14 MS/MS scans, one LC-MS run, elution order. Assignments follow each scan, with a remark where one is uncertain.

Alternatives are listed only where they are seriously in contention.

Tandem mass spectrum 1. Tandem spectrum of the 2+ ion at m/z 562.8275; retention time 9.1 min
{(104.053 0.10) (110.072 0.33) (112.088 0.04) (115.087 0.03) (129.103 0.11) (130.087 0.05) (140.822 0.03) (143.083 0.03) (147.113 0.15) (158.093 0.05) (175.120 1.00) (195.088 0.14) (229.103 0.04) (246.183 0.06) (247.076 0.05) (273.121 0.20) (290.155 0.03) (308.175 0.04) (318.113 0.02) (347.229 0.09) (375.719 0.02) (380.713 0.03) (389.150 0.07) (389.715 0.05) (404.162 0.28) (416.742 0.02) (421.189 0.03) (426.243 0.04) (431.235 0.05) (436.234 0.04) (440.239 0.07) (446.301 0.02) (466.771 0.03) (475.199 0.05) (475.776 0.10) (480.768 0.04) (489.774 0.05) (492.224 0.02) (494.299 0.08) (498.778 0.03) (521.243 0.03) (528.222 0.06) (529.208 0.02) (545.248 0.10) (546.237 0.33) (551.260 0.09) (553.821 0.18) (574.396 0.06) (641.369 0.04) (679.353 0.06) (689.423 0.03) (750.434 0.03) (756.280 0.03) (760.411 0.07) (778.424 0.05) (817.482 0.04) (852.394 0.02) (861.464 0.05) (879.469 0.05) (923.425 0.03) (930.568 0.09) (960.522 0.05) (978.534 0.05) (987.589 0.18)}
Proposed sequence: not identified

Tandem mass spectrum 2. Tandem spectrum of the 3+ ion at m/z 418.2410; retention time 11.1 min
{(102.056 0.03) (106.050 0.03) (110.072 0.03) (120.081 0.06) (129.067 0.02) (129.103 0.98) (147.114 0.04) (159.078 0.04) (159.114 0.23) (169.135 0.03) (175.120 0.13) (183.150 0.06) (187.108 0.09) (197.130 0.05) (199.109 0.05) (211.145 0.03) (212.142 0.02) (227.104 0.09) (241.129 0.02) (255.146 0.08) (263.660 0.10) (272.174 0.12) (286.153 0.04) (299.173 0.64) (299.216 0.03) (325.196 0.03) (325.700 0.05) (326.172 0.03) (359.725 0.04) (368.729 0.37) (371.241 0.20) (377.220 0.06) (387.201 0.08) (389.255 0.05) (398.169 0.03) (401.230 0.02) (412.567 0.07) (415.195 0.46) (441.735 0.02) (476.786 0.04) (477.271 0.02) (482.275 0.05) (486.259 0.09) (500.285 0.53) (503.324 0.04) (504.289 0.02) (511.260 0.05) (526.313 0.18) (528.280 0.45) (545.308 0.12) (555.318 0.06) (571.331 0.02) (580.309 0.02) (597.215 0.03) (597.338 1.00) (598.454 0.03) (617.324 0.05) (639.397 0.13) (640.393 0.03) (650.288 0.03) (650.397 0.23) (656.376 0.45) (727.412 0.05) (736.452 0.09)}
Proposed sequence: REELKPEVPR 0.99
Explained peaks: immonium E 102.056 | internal VP-CO 169.135 | y1 175.120 | internal VP 197.130 | internal PE-CO 199.109 | internal PE 227.104 | y2-NH3 255.146 | y2 272.174 | b2 286.153 | y5^2+ 299.173 | internal PEV 326.172 | y3 371.241 | b6^2+ 377.220 | a3 387.201 | b3-NH3 398.169 | precursor-NH3^3+ 412.567 | b3 415.195 | b7^2+ 441.735 | y4-H2O 482.275 | y4 500.285 | b4 528.280 | y5-NH3 580.309 | y5 597.338 | b5 656.376

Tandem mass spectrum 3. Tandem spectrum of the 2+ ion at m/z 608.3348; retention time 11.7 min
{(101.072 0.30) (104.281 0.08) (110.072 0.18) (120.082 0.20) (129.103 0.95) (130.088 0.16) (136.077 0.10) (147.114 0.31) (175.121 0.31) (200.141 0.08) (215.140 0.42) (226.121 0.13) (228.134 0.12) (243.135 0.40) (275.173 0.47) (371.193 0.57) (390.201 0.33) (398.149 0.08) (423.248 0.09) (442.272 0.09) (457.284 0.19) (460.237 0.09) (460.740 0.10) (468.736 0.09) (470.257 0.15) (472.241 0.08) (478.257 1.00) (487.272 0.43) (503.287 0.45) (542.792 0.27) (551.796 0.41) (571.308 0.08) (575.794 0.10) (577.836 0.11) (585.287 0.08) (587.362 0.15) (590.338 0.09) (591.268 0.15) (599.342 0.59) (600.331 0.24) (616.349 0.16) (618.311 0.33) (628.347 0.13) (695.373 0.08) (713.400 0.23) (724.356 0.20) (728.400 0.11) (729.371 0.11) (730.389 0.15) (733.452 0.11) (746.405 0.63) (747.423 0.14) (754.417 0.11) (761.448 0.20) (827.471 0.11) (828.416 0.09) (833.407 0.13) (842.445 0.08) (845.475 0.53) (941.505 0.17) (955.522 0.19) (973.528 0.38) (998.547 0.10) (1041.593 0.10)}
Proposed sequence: LEQVKDLDGAK 0.99
Explained peaks: immonium Q 101.072 | y1-H2O 129.103 | y1-NH3 130.088 | y1 147.114 | y2-H2O 200.141 | a2 215.140 | internal QV 228.134 | b2 243.135 | y3 275.173 | b3 371.193 | y4 390.201 | y8^2+ 423.248 | a4 442.272 | b4 470.257 | internal KDLD 472.241 | y9-H2O^2+ 478.257 | y9^2+ 487.272 | y5 503.287 | y10-H2O^2+ 542.792 | y10^2+ 551.796 | precursor-H2O^2+ 599.342 | y6 618.311 | b6-H2O 695.373 | b6 713.400 | y7-H2O 728.400 | y7-NH3 729.371 | y7 746.405 | y8-H2O 827.471 | y8 845.475 | b8 941.505 | y9-H2O 955.522 | y9 973.528

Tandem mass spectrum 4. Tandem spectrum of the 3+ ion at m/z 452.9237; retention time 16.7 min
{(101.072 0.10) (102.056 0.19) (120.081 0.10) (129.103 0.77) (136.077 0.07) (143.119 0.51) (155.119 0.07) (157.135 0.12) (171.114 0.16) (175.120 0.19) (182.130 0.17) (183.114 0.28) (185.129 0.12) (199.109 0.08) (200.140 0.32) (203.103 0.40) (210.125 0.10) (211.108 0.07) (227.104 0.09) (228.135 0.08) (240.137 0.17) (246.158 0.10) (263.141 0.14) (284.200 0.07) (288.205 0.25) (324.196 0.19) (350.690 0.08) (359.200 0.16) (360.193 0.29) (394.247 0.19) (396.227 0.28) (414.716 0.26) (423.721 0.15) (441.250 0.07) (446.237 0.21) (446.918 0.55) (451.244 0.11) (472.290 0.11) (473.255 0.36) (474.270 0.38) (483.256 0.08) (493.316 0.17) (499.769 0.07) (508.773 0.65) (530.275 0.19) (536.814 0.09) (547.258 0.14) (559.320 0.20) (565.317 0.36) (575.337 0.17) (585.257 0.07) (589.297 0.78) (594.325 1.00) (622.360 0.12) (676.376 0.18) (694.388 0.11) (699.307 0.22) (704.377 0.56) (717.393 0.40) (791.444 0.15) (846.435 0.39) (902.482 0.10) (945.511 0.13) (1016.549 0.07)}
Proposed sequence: QVLAVEKDGELR 0.99
Explained peaks: a1 101.072 | immonium E 102.056 | internal AV-CO 143.119 | internal LA-CO 157.135 | internal AV 171.114 | y1 175.120 | internal LA 185.129 | a2 200.140 | b2-H2O 210.125 | b2-NH3 211.108 | b2 228.135 | internal VLA 284.200 | y2 288.205 | b3-NH3 324.196 | y6-NH3^2+ 350.690 | y6^2+ 359.200 | b4-H2O 394.247 | y7-H2O^2+ 414.716 | y7^2+ 423.721 | precursor-H2O^3+ 446.918 | y8^2+ 473.255 | y4 474.270 | b5-H2O 493.316 | y9-H2O^2+ 499.769 | y9^2+ 508.773 | y10^2+ 565.317 | y5 589.297 | b6-H2O 622.360 | y6 717.393 | y7 846.435 | y8 945.511 | y9 1016.549

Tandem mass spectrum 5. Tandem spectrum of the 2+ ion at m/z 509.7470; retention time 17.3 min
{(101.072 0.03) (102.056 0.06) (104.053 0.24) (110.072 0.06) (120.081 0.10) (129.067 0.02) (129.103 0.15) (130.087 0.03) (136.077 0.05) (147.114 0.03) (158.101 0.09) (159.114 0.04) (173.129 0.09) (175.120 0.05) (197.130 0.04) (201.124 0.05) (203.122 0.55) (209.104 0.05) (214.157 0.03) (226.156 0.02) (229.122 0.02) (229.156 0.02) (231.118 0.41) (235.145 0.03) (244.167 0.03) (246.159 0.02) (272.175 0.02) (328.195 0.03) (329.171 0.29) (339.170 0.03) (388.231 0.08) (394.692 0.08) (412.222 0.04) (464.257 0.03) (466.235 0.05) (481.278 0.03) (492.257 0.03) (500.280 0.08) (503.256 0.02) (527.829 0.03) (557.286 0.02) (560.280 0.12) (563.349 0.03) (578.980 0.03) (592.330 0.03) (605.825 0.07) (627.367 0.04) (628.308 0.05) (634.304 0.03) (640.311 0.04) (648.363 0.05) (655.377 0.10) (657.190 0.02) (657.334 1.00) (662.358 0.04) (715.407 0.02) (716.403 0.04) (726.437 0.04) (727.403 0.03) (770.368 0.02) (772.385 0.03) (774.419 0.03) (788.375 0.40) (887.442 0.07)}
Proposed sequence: MVMPGDNVR 0.99
Explained peaks: immonium M 104.053 | y1 175.120 | a2 203.122 | b2 231.118 | y6^2+ 329.171 | y3 388.231 | y7^2+ 394.692 | y4 503.256 | y5 560.280 | y6-NH3 640.311 | y6 657.334 | y7-H2O 770.368 | y7 788.375 | y8 887.442

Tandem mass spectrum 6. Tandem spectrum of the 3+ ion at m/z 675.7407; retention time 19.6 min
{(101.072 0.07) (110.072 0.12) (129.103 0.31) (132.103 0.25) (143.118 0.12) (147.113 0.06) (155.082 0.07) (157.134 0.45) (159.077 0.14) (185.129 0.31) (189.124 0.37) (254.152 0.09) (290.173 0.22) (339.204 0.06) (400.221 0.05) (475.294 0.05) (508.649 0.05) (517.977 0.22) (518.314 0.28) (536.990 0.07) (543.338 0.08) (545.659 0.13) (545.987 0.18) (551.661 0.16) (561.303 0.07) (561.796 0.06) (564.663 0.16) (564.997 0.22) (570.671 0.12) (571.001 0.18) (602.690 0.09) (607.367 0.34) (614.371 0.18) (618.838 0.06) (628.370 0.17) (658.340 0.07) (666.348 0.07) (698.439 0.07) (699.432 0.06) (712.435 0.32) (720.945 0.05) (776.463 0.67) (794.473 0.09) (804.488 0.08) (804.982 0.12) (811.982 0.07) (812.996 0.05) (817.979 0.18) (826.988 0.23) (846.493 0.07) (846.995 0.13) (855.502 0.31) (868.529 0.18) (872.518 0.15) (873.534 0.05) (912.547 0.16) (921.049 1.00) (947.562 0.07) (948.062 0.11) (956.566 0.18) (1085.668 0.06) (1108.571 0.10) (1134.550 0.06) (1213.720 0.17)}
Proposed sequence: IAPGVITRKPVHQPLQTGL 0.99
Explained peaks: immonium Q 101.072 | immonium H 110.072 | y1 132.103 | a2 157.134 | b2 185.129 | y2 189.124 | internal PGV 254.152 | y3 290.173 | b4 339.204 | y4-H2O 400.221 | y17^3+ 614.371 | y6 628.370 | b13^2+ 699.432 | y14^2+ 794.473 | b15^2+ 804.488 | b16^2+ 868.529 | y16^2+ 872.518 | y17^2+ 921.049 | b18^2+ 947.562 | y18-NH3^2+ 948.062 | y18^2+ 956.566

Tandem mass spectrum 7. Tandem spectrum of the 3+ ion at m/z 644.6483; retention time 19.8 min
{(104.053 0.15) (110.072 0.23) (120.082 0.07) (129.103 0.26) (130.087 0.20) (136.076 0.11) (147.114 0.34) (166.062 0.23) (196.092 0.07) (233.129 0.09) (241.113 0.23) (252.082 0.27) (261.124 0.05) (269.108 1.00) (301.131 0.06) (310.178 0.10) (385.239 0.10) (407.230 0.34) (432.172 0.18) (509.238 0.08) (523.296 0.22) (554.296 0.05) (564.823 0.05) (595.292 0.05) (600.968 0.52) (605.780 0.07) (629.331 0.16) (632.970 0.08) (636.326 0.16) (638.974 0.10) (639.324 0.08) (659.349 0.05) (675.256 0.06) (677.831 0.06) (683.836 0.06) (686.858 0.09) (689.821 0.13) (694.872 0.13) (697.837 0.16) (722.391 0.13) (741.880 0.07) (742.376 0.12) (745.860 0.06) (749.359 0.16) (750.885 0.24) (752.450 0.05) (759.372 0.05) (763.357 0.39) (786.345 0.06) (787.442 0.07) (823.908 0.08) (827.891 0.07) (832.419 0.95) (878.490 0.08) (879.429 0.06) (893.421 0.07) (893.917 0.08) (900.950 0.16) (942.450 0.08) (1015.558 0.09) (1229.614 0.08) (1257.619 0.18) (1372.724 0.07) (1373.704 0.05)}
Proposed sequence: MHYQDELHRPAFPYK 0.99
Explained peaks: immonium M 104.053 | immonium H 110.072 | immonium F 120.082 | y1-H2O 129.103 | y1-NH3 130.087 | immonium Y 136.076 | y1 147.114 | internal PY-CO 233.129 | a2 241.113 | internal PY 261.124 | b2 269.108 | internal HY 301.131 | y2 310.178 | y3 407.230 | b3 432.172 | y4 554.296 | y9^2+ 564.823 | y14^3+ 600.968 | b9^2+ 605.780 | precursor-NH3^3+ 638.974 | b5 675.256 | y11^2+ 686.858 | b11^2+ 689.821 | y6 722.391 | y12-H2O^2+ 741.880 | y12-NH3^2+ 742.376 | y12^2+ 750.885 | b12^2+ 763.357 | y13-NH3^2+ 823.908 | y13^2+ 832.419 | y7 878.490 | b14^2+ 893.421 | b14^2+ isotope 893.917 | y14^2+ 900.950 | y8 1015.558 | y11 1372.724

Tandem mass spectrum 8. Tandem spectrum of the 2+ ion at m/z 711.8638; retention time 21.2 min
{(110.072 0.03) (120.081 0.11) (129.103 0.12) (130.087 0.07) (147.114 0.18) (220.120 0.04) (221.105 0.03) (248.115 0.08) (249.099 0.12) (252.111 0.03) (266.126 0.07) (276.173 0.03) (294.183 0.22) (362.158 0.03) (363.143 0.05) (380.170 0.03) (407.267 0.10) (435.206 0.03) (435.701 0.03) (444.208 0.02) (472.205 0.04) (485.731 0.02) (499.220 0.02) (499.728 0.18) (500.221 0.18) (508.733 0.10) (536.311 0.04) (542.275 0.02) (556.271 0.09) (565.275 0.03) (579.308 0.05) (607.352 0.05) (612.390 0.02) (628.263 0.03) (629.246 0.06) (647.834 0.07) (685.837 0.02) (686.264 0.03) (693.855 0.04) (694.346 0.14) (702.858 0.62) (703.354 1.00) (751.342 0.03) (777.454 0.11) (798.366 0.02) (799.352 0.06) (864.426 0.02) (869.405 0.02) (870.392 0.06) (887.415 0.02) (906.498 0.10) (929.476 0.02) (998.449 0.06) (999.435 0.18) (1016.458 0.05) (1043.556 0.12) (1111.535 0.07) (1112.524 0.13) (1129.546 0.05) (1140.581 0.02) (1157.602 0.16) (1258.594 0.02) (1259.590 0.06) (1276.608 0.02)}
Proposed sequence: QHNHEGLAELFK 0.99
Explained peaks: immonium H 110.072 | immonium F 120.081 | y1-H2O 129.103 | y1-NH3 130.087 | y1 147.114 | b2-H2O 248.115 | b2-NH3 249.099 | internal HN 252.111 | b2 266.126 | y2-H2O 276.173 | y2 294.183 | b3-H2O 362.158 | b3-NH3 363.143 | b3 380.170 | y3 407.267 | b8-H2O^2+ 435.206 | b8-NH3^2+ 435.701 | b8^2+ 444.208 | b4-H2O 499.220 | b9-H2O^2+ 499.728 | b9-NH3^2+ 500.221 | b9^2+ 508.733 | y4 536.311 | b10-H2O^2+ 556.271 | b10^2+ 565.275 | y10^2+ 579.308 | y5 607.352 | b5-H2O 628.263 | b5-NH3 629.246 | y11^2+ 647.834 | b6-NH3 686.264 | precursor-H2O^2+ 702.858 | precursor-NH3^2+ 703.354 | y7 777.454 | b7-H2O 798.366 | b7-NH3 799.352 | b8-H2O 869.405 | b8-NH3 870.392 | b8 887.415 | y8 906.498 | b9-H2O 998.449 | b9-NH3 999.435 | b9 1016.458 | y9 1043.556 | b10-H2O 1111.535 | b10-NH3 1112.524 | b10 1129.546 | y10-NH3 1140.581 | y10 1157.602 | b11-H2O 1258.594 | b11-NH3 1259.590 | b11 1276.608

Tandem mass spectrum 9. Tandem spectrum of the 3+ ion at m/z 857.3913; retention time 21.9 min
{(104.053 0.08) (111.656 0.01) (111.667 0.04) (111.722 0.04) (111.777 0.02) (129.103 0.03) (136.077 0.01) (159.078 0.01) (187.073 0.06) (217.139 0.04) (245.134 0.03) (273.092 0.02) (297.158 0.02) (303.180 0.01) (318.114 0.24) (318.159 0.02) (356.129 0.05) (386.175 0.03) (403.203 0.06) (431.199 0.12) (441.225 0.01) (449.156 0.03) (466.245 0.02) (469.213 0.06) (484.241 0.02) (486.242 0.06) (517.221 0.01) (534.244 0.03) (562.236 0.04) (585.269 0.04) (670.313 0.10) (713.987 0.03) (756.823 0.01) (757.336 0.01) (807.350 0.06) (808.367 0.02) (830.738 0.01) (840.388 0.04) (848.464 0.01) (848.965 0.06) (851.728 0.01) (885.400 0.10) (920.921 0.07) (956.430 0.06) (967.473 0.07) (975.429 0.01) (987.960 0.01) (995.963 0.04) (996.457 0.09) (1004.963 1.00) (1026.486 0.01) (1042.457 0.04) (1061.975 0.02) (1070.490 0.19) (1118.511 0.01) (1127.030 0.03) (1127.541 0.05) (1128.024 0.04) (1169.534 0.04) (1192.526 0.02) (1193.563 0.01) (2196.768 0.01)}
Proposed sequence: GEMLMPAAGVTNNDSDGNSSRYAGR 0.99
Explained peaks: immonium M 104.053 | immonium Y 136.077 | a2 159.078 | b2 187.073 | internal ML-CO 217.139 | internal ML 245.134 | internal PAAG 297.158 | y3 303.180 | b3 318.114 | a4 403.203 | b4 431.199 | y4 466.245 | y9^2+ 484.241 | a5 534.244 | b5 562.236 | y11^2+ 585.269 | y14^2+ 756.823 | y15^2+ 807.350 | b9-H2O 840.388 | precursor-NH3^3+ 851.728 | y17^2+ 885.400 | y18^2+ 920.921 | y19^2+ 956.430 | y9 967.473 | y20-H2O^2+ 995.963 | y20-NH3^2+ 996.457 | y20^2+ 1004.963 | y21-NH3^2+ 1061.975 | y21^2+ 1070.490 | y22-NH3^2+ 1118.511 | y22^2+ 1127.030 | y22^2+ isotope 1127.541 | y11 1169.534 | y23^2+ 1192.526

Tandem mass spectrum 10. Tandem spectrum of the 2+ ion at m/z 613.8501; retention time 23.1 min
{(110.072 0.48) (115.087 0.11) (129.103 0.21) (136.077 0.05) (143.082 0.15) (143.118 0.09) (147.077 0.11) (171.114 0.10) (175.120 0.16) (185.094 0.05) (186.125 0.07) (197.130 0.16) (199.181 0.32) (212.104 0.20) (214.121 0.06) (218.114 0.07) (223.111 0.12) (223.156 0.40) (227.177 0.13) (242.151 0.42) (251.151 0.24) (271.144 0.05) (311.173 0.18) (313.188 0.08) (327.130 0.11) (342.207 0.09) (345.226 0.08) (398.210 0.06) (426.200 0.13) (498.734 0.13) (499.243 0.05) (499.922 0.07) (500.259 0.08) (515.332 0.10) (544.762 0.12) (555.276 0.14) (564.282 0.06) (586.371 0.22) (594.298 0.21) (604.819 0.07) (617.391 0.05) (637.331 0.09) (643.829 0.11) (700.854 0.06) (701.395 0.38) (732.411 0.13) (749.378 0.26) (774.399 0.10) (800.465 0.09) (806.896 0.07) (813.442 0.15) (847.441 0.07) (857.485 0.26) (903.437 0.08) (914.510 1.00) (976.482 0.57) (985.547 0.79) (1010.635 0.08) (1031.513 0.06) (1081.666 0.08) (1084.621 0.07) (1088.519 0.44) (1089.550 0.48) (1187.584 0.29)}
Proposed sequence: AAVAGGVDAGLGIR 0.99
Explained peaks: a2 115.087 | b2 143.082 | y1 175.120 | internal GGV 214.121 | b3 242.151 | b4 313.188 | y3 345.226 | y5 515.332 | y6 586.371 | y7 701.395 | y8 800.465 | y9 857.485 | y10 914.510 | y11 985.547 | y12 1084.621

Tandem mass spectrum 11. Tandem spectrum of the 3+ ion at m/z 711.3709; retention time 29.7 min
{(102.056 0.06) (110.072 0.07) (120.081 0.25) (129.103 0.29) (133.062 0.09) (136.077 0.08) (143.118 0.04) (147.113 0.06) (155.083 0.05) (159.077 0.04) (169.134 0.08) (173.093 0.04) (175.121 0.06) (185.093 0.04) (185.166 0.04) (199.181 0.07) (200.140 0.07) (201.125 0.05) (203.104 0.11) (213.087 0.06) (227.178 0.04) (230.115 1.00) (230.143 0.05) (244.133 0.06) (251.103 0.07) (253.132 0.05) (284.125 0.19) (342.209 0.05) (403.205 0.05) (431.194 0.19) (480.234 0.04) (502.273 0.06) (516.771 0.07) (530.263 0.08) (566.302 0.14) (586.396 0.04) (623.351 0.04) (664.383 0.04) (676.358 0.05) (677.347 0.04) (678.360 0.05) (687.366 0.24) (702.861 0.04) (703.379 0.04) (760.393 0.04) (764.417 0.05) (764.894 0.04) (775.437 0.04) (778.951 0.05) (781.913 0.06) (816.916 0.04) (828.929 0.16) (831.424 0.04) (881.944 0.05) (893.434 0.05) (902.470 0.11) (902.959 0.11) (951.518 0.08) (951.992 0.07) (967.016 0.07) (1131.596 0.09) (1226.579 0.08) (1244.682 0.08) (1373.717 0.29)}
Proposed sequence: EGRHPVVEQVLEPGEFVPN 0.99
Explained peaks: a1 102.056 | immonium H 110.072 | immonium F 120.081 | y1 133.062 | internal PG 155.083 | a2 159.077 | y2-NH3 213.087 | y2 230.115 | internal EPG 284.125 | internal PGEF 431.194 | b4 480.234 | b9^2+ 516.771 | internal PGEFV 530.263 | b10^2+ 566.302 | b6 676.358 | b12-H2O^2+ 678.360 | b12^2+ 687.366 | b7 775.437 | b15^2+ 828.929 | b16^2+ 902.470 | b17^2+ 951.992 | b10 1131.596 | b11 1244.682 | b12 1373.717

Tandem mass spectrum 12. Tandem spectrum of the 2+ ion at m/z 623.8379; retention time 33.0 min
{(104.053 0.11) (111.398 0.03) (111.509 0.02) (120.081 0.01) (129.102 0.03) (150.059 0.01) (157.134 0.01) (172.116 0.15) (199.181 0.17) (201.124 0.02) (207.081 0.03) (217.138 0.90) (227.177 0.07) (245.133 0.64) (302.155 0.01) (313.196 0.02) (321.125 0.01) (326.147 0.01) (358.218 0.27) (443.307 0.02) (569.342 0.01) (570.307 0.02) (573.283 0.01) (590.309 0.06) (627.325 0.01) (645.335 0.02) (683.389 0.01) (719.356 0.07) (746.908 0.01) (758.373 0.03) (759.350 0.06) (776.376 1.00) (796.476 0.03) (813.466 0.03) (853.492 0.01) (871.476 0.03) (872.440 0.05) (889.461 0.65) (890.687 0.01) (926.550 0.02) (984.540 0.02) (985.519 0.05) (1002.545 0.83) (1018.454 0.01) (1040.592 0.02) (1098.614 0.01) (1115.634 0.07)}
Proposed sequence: MILIGERINGM 0.99
Explained peaks: immonium M 104.053 | y1 150.059 | internal IL-CO 199.181 | y2 207.081 | a2 217.138 | internal IL 227.177 | b2 245.133 | y3 321.125 | b3 358.218 | y5-NH3 573.283 | y5 590.309 | y6 719.356 | y7-H2O 758.373 | y7-NH3 759.350 | y7 776.376 | b7 813.466 | y8-NH3 872.440 | y8 889.461 | b8 926.550 | y9-H2O 984.540 | y9-NH3 985.519 | y9 1002.545 | b9 1040.592 | y10-NH3 1098.614 | y10 1115.634

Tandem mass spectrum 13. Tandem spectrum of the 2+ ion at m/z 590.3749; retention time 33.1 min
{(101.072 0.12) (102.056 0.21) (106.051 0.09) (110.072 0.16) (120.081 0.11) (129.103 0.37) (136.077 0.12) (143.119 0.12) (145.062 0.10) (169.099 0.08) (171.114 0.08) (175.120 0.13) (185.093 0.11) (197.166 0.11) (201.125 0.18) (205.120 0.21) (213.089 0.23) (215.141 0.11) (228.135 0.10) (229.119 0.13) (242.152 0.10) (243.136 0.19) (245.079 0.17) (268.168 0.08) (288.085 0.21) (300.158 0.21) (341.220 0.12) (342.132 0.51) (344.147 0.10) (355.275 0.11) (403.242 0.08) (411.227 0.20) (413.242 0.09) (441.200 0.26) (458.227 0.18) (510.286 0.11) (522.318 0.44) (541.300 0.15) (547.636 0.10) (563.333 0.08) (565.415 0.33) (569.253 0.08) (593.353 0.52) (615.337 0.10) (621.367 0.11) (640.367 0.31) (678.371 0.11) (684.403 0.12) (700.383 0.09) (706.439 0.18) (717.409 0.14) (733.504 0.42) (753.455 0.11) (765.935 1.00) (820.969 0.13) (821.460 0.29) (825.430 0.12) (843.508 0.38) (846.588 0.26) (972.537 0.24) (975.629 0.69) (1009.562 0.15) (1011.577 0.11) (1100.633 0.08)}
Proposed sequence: KILPIPAIEVS 0.99
Explained peaks: immonium E 102.056 | y1 106.051 | y2 205.120 | b3 355.275 | b5 565.415 | y6 615.337 | b7 733.504 | b8 846.588 | b9 975.629

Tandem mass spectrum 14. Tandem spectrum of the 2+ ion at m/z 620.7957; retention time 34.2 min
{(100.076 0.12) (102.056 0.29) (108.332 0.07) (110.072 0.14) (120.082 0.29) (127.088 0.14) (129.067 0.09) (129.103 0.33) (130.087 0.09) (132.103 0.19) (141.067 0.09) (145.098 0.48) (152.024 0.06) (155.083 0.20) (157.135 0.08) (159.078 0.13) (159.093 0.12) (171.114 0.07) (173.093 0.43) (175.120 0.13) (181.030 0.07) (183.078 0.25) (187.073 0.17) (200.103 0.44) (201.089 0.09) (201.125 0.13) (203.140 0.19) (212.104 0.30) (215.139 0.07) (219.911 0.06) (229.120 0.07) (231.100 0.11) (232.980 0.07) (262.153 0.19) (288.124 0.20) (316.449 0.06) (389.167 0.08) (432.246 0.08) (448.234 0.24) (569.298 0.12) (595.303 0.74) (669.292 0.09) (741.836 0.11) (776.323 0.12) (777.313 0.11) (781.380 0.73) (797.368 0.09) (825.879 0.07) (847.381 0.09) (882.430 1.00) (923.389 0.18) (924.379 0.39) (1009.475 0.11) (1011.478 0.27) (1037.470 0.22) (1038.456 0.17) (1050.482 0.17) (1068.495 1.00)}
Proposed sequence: ATGETWFWSR 0.99
Explained peaks: immonium E 102.056 | immonium F 120.082 | internal TG-H2O 141.067 | a2 145.098 | b2-H2O 155.083 | internal TG 159.078 | immonium W 159.093 | b2 173.093 | y1 175.120 | internal GE 187.073 | b3-H2O 212.104 | internal ET 231.100 | y2 262.153 | internal TGE 288.124 | internal TGET 389.167 | y3 448.234 | y4 595.303 | y5 781.380 | y6 882.430 | y7 1011.478 | y8-H2O 1050.482 | y8 1068.495

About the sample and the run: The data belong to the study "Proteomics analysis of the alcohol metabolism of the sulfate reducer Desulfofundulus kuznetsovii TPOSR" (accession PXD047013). Sample from Desulfofundulus sp. TPOSR. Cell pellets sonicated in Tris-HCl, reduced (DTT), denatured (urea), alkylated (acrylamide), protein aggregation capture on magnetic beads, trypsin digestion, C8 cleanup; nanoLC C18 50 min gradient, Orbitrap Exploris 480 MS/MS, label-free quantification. Sample conditions: strain: TPOSR (DSM 110707); genome: GCF_011393055.1; material: cells; treatment: methanol (20 mM) as electron donor; time: mid-exponential phase. The proteins had been digested by trypsin. Spectra from Orbitrap Exploris 480, fragmentation method HCD.